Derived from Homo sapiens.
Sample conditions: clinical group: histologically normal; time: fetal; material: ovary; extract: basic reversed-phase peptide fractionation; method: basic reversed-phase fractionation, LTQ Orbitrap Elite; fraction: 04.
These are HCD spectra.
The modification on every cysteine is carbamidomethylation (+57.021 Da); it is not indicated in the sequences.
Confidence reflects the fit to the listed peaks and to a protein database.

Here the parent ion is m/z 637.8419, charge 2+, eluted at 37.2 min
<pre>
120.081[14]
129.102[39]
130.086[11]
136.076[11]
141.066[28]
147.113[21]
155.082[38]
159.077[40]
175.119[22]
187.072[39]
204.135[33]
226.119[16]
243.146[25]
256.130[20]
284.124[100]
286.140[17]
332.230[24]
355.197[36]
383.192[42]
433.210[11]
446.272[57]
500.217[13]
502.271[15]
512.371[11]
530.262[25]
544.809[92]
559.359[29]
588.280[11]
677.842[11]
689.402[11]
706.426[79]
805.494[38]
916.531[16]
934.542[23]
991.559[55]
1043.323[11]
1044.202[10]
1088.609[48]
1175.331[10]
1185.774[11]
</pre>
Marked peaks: 147.113: y1; 204.135: y2; 332.230: y3; 446.272: y4; 559.359: y5; 706.426: y6; 805.494: y7; 934.542: y8; 991.559: y9; 1088.609: y10; 544.809: y10^2; 187.072: b2; 284.124: b3; 129.102: y1-H2O; 130.086: y1-NH3; 689.402: y6-NH3; 916.531: y8-H2O; 159.077: a2; 256.130: a3; 155.082: internal-PG; 243.146: internal-NK; 286.140: internal-GEV; 383.192: internal-PGEV; 433.210: internal-GEVF; 530.262: internal-PGEVF; 120.081: imm F
Peptide: GEPGEVFINKGK
Confidence in the match: 99%
Lower-ranked matches: none found
Mods: none | Formula: C57H91N15O18 | Calculated monoisotopic mass: 1273.6667 Da | Bond coverage: 10 of 11 | Source protein: Splicing factor, proline- and glutamine-rich (SFPQ, P23246) | Location: 321-332 | Taxon: Homo sapiens | Precursor neutral mass: 1273.669 Da | Order not shown by the fragments: G1-E2